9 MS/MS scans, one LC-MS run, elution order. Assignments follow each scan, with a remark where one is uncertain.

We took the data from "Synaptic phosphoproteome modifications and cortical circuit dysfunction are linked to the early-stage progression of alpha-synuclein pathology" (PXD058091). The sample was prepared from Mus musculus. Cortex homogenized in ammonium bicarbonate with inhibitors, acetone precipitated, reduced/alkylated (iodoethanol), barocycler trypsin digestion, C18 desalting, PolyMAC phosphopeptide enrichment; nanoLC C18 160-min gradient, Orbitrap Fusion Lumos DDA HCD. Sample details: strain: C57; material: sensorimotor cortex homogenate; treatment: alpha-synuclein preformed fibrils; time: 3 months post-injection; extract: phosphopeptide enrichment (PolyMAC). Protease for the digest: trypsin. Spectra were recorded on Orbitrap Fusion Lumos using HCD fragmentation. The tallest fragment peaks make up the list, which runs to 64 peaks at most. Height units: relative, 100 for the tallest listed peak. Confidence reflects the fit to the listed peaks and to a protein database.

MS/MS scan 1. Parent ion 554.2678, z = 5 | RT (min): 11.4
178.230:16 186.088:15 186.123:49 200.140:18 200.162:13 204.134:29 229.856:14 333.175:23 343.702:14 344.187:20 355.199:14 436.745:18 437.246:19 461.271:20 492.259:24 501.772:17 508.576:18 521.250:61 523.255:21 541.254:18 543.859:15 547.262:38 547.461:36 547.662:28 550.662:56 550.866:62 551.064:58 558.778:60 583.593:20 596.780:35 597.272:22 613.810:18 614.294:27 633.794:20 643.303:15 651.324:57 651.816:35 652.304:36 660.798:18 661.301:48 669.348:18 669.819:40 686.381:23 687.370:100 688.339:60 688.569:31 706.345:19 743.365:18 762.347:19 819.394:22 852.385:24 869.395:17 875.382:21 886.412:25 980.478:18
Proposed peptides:
#1 QGKPEEEAKPDEQGQDEGKPEKQ[Deamidated]GK | 90%
What each peak is: {"y2+": 204.13, "y3+": 333.18, "y4+": 461.27, "y6+": 687.37, "y6++": 344.19, "y8++": 436.75, "y10++": 558.78, "y12++": 651.32, "b2+": 186.09, "b8+": 869.40, "b12++": 669.82, "b14++": 762.35, "b14+++": 508.58, "y2-H2O+": 186.12, "y6-H2O+": 669.35, "y9-H2O++": 492.26, "y11-H2O++": 613.81, "y11-NH3++": 614.29, "y13-H2O++": 706.35, "b5-NH3+": 523.26, "b6-NH3+": 652.30, "b8-NH3+": 852.39, "b9-NH3+": 980.48, "b11-NH3++": 596.78, "b12-H2O++": 660.80, "b12-NH3++": 661.30, "b16-NH3++": 875.38, "prec-H2O^5": 550.66, "prec-NH3^5": 550.87, "internal AK": 200.14, "internal KPE": 355.20, "y8++ M+1": 437.25, "prec-NH3^5 M+1": 551.06}

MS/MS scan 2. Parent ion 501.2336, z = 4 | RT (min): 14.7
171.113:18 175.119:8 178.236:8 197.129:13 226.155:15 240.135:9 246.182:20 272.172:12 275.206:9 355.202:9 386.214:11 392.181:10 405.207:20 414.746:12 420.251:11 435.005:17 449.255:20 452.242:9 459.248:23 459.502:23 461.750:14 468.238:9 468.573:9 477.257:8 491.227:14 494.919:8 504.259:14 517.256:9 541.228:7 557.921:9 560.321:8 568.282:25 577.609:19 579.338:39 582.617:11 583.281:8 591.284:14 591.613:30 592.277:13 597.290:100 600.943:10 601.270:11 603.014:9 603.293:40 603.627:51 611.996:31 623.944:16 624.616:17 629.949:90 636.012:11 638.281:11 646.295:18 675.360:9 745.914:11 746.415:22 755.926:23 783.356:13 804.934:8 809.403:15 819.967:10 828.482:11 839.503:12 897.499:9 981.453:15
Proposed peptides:
#1 ISENPRRS[Phospho]PTHEMNPR at M+1 | 70%
#2 IS[Phospho]ENPRRSPTHEMNPR at M+1 | 25%
What each peak is (top candidate): {"y1+": 175.12, "y2+": 272.17, "y3+": 386.21, "y4+": 517.26, "y5+": 646.30, "y6+": 783.36, "y6++": 392.18, "y8+": 981.45, "y8++": 491.23, "y13+++": 557.92, "y14+++": 600.94, "y15+++": 629.95, "b8-H3PO4++": 461.75, "b10-NH3++": 601.27}

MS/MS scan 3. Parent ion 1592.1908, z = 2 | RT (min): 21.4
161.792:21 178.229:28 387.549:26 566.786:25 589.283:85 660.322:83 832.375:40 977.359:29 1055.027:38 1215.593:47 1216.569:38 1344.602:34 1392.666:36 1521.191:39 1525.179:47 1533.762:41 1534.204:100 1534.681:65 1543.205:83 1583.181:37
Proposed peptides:
#1 EGDGS[Phospho]ATTDAAPATSPKAEEPSKAGDAPSEEK at M+2 | 20%
#2 EGDGSATTDAAPATS[Phospho]PKAEEPSKAGDAPSEEK at M+2 | 15%
#3 EGDGSAT[Phospho]TDAAPATSPKAEEPSKAGDAPSEEK at M+2 | 10%
#4 EGDGSATT[Phospho]DAAPATSPKAEEPSKAGDAPSEEK at M+2 | 5%
What each peak is (top candidate): {"y5+": 589.28, "y6+": 660.32, "y8+": 832.38, "y12+": 1215.59, "y13+": 1344.60}

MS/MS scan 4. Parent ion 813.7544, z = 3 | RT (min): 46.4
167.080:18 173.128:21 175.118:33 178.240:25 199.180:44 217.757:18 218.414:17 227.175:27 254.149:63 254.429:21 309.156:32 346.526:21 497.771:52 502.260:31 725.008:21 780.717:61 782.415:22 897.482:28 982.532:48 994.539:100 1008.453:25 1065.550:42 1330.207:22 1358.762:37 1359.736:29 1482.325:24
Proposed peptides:
#1 LS[Phospho]AVSSRPTTPPVAPPQAVSGPNK at M+1 | 50%
#2 LSAVS[Phospho]SRPTTPPVAPPQAVSGPNK at M+1 | 15%
#3 LSAVSSRPTT[Phospho]PPVAPPQAVSGPNK at M+1 | 10%
#4 LSAVSS[Phospho]RPTTPPVAPPQAVSGPNK at M+1 | 10%
What each peak is (top candidate): {"y5+": 502.26, "y9+": 897.48, "y10+": 994.54, "y10++": 497.77, "y11+": 1065.55, "y14+": 1358.76, "y8-H2O+": 782.42, "b3-H3PO4+": 254.15, "b10-H3PO4+": 982.53}

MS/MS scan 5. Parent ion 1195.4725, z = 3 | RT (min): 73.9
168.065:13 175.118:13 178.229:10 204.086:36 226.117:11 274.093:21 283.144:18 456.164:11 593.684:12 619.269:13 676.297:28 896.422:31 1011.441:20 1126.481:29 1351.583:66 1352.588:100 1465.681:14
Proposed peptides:
#1 FYYS[Phospho]EEDHGDGC[Carbamidomethyl]SYTDLLPQDDGGGGGYSSVR at M+1 | 15%
#2 FYYSEEDHGDGC[Carbamidomethyl]S[Phospho]YTDLLPQDDGGGGGYSSVR at M+1 | 15%
#3 FYYSEEDHGDGC[Carbamidomethyl]SYT[Phospho]DLLPQDDGGGGGYSSVR at M+1 | 10%
#4 FY[Phospho]YSEEDHGDGC[Carbamidomethyl]SYTDLLPQDDGGGGGYSSVR at M+1 | 5%
What each peak is (top candidate): {"y1+": 175.12, "y10+": 896.42, "y11+": 1011.44, "y12+": 1126.48, "y14+": 1351.58, "y14++": 676.30, "y13-NH3++": 619.27, "a2+": 283.14, "internal PQ": 226.12, "y14+ M+1": 1352.59}

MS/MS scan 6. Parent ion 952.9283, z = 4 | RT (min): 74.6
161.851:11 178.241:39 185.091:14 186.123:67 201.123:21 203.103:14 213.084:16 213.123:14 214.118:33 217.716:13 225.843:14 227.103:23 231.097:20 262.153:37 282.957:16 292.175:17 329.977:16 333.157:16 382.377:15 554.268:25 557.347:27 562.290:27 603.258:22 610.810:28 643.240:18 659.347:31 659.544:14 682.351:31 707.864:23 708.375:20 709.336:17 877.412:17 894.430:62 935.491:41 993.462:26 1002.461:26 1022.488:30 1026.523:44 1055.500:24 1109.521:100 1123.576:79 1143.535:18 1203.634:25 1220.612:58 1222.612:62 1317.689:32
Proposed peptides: no reliable match

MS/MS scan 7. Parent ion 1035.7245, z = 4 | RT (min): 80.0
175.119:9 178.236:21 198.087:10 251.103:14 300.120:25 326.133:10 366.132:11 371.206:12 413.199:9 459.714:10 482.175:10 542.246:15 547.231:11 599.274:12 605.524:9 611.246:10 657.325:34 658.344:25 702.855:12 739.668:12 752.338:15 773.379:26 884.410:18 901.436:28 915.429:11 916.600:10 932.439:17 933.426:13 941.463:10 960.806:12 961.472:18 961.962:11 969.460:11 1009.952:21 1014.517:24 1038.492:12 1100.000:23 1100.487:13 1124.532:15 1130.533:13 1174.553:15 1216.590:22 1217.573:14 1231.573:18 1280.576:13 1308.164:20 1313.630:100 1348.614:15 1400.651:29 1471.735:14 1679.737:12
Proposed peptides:
#1 QSPDHPTLGAS[Phospho]VLHITEN[Deamidated]GPTEVDYSPSDIQDSSLSHK | 40%
#2 QS[Phospho]PDHPTLGASVLHITENGPTEVDYSPSDIQDSSLSHK at M+1 | 40%
What each peak is (top candidate): {"y3+": 371.21, "y6+": 658.34, "y7+": 773.38, "y8+": 901.44, "y9+": 1014.52, "y11+": 1216.59, "y12+": 1313.63, "y12++": 657.33, "y13+": 1400.65, "b9+": 933.43, "b17++": 932.44, "b23++": 1231.57, "y8-NH3+": 884.41, "b2-H2O+": 198.09, "b5-H2O+": 547.23, "b9-H2O+": 915.43, "b14-NH3++": 752.34, "b19-H3PO4++": 969.46, "b19-NH3++": 1009.95, "b24-NH3++": 1280.58, "internal YS": 251.10, "internal SPD": 300.12, "internal DYS": 366.13, "internal PSDI": 413.20, "internal PTEVD": 542.25}

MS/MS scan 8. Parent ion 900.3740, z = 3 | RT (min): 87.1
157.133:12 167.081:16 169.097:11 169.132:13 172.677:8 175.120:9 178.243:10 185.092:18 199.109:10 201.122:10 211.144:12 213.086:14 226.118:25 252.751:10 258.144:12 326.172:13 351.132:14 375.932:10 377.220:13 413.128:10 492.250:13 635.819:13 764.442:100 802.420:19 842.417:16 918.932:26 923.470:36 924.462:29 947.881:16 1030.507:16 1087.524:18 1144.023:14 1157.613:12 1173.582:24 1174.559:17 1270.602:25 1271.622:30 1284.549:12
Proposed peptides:
#1 DSENKGASS[Phospho]PDMEPSYGGGLFDMVK at M+1 | 35%
#2 DS[Phospho]ENKGASSPDMEPSYGGGLFDMVK at M+1 | 15%
#3 DSENKGAS[Phospho]SPDMEPSYGGGLFDMVK at M+1 | 10%
What each peak is (top candidate): {"y3+": 377.22, "y4+": 492.25, "y9+": 923.47, "y11+": 1173.58, "y12+": 1270.60, "y12++": 635.82}

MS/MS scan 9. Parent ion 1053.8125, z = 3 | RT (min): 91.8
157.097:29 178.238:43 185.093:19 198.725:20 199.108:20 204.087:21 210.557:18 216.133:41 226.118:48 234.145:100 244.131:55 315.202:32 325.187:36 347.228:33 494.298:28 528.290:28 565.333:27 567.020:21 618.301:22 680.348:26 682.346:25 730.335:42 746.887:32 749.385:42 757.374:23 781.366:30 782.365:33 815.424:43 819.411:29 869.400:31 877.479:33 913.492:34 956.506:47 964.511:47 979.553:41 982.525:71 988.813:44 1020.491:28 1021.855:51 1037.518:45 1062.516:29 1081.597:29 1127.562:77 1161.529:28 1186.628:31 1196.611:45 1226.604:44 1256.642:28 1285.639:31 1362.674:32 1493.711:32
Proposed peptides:
#1 VGSVLDS[Phospho]RVSVDS[Phospho]NLFVYSKS[Phospho]DAFLSK | 35%
#2 VGSVLDSRVS[Phospho]VDS[Phospho]NLFVYSKS[Phospho]DAFLSK | 30%
#3 VGS[Phospho]VLDSRVSVDS[Phospho]NLFVYSKS[Phospho]DAFLSK | 30%
What each peak is (top candidate): {"y2+": 234.15, "y3+": 347.23, "y4+": 494.30, "y5+": 565.33, "b2+": 157.10, "b3+": 244.13, "y7-H3PO4+": 749.39, "y8-H3PO4+": 877.48, "y9-H3PO4+": 964.51, "y10-H3PO4+": 1127.56, "b3-H2O+": 226.12, "b4-H2O+": 325.19, "b10-H3PO4+": 982.53, "b11-H3PO4+": 1081.60, "b12-H3PO4+": 1196.61, "a3+": 216.13}